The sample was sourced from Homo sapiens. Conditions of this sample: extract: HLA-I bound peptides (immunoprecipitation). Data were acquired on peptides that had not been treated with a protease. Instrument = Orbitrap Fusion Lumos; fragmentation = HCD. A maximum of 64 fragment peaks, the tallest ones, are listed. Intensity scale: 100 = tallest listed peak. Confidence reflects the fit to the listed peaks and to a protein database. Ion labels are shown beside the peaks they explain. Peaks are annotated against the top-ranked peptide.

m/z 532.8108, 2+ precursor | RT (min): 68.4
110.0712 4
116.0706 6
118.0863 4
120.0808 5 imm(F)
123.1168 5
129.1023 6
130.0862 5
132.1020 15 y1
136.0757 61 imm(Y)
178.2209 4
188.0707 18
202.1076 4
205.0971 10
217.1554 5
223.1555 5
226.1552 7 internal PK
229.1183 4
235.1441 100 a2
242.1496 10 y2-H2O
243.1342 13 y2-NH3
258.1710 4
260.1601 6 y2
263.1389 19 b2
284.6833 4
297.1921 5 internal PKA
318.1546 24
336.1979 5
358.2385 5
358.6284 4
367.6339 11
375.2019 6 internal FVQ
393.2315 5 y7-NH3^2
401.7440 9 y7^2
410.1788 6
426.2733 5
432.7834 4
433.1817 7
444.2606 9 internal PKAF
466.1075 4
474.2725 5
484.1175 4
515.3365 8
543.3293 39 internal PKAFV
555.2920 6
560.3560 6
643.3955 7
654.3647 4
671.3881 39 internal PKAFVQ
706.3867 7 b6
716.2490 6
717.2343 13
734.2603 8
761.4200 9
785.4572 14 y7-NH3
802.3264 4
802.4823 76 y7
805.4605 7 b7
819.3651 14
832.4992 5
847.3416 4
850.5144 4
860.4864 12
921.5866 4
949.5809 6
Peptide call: VYPKAFVQL (0.99)
Modifications: none
Intensity explained: 61%
Bonds covered: 4 of 8
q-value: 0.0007
Protein: Leucine-rich repeat-containing protein 70 (LRRC70, Q7Z2Q7)
Position in protein: 99-107
Neutral mass: 1063.607 Da